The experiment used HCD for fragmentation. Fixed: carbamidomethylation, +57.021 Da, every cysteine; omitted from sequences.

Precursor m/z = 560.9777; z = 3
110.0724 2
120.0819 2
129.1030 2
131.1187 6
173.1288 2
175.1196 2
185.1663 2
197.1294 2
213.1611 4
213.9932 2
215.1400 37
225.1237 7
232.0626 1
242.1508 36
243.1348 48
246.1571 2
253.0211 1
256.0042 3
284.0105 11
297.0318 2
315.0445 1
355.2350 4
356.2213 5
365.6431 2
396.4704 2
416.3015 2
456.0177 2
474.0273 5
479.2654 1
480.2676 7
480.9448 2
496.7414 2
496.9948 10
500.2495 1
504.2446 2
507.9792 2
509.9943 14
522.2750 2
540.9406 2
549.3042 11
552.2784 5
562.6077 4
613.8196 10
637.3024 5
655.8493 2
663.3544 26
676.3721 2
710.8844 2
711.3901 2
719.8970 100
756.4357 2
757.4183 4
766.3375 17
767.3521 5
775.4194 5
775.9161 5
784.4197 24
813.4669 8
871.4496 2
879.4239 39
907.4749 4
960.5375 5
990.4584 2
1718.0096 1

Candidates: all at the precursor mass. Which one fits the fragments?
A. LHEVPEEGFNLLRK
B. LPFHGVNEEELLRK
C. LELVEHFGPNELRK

C, LELVEHFGPNELRK. Matched fragment ions of the b and y series: 3 for A, 2 for B and 11 for C.

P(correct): 0.99
Peaks accounted for:
imm H: 110.0724
imm F: 120.0819
y1-H2O: 129.1030
int(LV-CO): 185.1663
int(LV): 213.1611
a2: 215.1400
b2-H2O: 225.1237
b2: 243.1348
b3: 356.2213
y3: 416.3015
int(LVEH): 479.2654
y12+++: 480.2676
y9++: 549.3042
y10++: 613.8196
y11++: 663.3544
y12-H2O++: 710.8844
y12-NH3++: 711.3901
y12++: 719.8970
y6: 756.4357
y13-H2O++: 775.4194
y13-NH3++: 775.9161
y13++: 784.4197
y7: 813.4669
b8-H2O: 907.4749
y8: 960.5375